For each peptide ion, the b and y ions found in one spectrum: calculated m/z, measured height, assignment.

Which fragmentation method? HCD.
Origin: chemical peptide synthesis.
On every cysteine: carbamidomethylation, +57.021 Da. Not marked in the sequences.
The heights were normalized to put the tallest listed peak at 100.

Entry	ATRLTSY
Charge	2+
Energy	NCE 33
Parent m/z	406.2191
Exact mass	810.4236
        m/z intensity %  annotation
     182.08         100         y1+
     630.36          38         b6+
     329.19          32         b3+
     269.11          28         y2+
     543.32          27         b5+
     740.39          15         y6+
     639.35          14         y5+
     442.28          10         b4+
     173.09           7         b2+
END

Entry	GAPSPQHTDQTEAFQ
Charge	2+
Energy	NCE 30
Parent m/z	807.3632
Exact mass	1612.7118
        m/z intensity %  annotation
     147.08         100         y1+
     294.14          96         y2+
    1320.58          52        b13+
    1249.54          23        b12+
    1467.65          18        b14+
     625.28          17       b12++
     660.79          15       b13++
     891.40          14         b9+
    1019.45          12        b10+
     743.33          10       y13++
     675.32           9         b7+
    1120.50           9        b11+
     365.18           8         y3+
     560.75           7       b11++
     776.37           7         b8+
     226.12           6         b3+
     446.20           6        b9++
    1301.58           6        y11+
     313.15           5         b4+
     734.33           5       b14++
     129.07           4         b2+
     602.77           4       y10++
    1076.46           4         y9+
     410.20           3         b5+
     494.22           3         y4+
     595.27           3         y5+
     510.23           2       b10++
    1388.61           2        y12+
END

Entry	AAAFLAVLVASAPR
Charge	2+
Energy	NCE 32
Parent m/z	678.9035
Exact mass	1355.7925
        m/z intensity %  annotation
     883.54         100         y9+
     713.43          77         y7+
     812.50          68         y8+
     600.35          55         y6+
     996.62          45        y10+
     501.28          43         y5+
     214.12          36         b3+
     430.24          26         y4+
     474.27          20         b5+
     545.31          20         b6+
     361.19          19         b4+
     644.38          16         b7+
     343.21          15         y3+
     272.17          14         y2+
     143.08          12         b2+
    1143.69           9        y11+
     757.46           8         b8+
     175.12           5         y1+
    1214.73           5        y12+
     856.53           2         b9+
END

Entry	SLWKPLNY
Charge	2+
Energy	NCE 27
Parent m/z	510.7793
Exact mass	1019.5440
        m/z intensity %  annotation
     820.44         100         y6+
     506.26          69         y4+
     201.12          45         b2+
     182.08          29         y1+
     634.36          29         y5+
     839.48          15         b7+
     296.12          13         y2+
     410.72          11        y6++
     725.43          10         b6+
     387.20           8         b3+
     467.26           3        y7++
     515.30           2         b4+
     612.35           1         b5+
END

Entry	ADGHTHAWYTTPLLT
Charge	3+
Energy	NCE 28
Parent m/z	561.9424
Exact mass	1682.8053
        m/z intensity %  annotation
     120.07         100         y1+
     621.27          94       b11++
     726.34          69       b13++
     233.15          56         y2+
     669.80          43       b12++
     520.22          31        b9++
     690.30          26         b7+
     570.75          24       b10++
     438.69          22        b8++
     876.37          19         b8+
    1241.53          17        b11+
    1039.44          15         b9+
     619.26          11         b6+
     345.65           7        b7++
     782.88           7       b14++
    1140.49           7        b10+
     443.29           6         y4+
     187.07           4         b2+
     310.13           4        b6++
    1451.67           4        b13+
     381.15           2         b4+
     482.20           2         b5+
END

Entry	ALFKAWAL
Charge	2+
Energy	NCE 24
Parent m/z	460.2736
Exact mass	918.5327
        m/z intensity %  annotation
     735.42         100         y6+
     788.45          48         b7+
     132.10          38         y1+
     185.13          32         b2+
     717.41          19         b6+
     203.14          13         y2+
     588.35          12         y5+
     424.76           7        y7++
     394.73           5        b7++
     368.21           4        y6++
     531.33           4         b5+
     359.21           3        b6++
     848.50           3         y7+
     332.20           2         b3+
     389.22           2         y3+
END

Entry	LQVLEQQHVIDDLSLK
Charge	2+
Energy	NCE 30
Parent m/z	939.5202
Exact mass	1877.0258
        m/z intensity %  annotation
     242.15         100         b2+
     341.22          72         b3+
     818.95          72       y14++
    1039.58          56         y9+
     769.41          50       y13++
     803.45          39         y7+
    1424.74          39        y12+
     460.31          33         y4+
     575.34          33         y5+
     347.23          28         y3+
     690.37          28         y6+
     902.52          28         y8+
    1075.59          28         b9+
    1537.82          28        y13+
     709.87          22       b12++
     976.52          22         b8+
    1167.64          22        y10+
    1295.70          22        y11+
    1418.73          22        b12+
     147.11          17         y1+
     260.20          17         y2+
     712.87          17       y12++
    1188.67          17        b10+
    1303.70          17        b11+
    1636.89          17        y14+
     454.30          11         b4+
     583.34          11         b5+
     809.93          11       b14++
     839.46          11         b7+
     882.98          11       y15++
    1531.81          11        b13+
    1618.84          11        b14+
     711.40           6         b6+
END

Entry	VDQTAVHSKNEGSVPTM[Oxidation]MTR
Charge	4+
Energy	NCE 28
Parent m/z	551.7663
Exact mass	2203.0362
        m/z intensity %  annotation
     376.68         100        y6++
     752.34          73         y6+
     677.32          20       b13++
     215.10          19         b2+
     655.29          19         y5+
     554.24          16         y4+
     726.86          13       b14++
     407.21          11         y3+
     702.33          10      y19+++
     343.16           8         b3+
     426.21           6        y7++
     175.12           5         y1+
     276.17           4         y2+
     515.25           4         b5+
     605.30           4       b11++
     938.44           4         y8+
     444.21           2         b4+
     485.23           2      y13+++
     621.30           2      y17+++
     633.81           2       b12++
     663.99           2      y18+++
     845.41           2       y15++
     484.91           1      b14+++
     498.24           1        y9++
     614.31           1         b6+
     851.41           1         y7+
END

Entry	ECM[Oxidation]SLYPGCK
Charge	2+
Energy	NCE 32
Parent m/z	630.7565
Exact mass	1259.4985
        m/z intensity %  annotation
     461.22         100         y4+
     624.28          31         y5+
     824.40          19         y7+
     307.14          10         y2+
     364.16           9         y3+
     971.43           8         y8+
     290.08           7         b2+
     737.37           7         y6+
     147.11           3         y1+
     437.12           2         b3+
     566.24           2        y9++
     637.23           1         b5+
END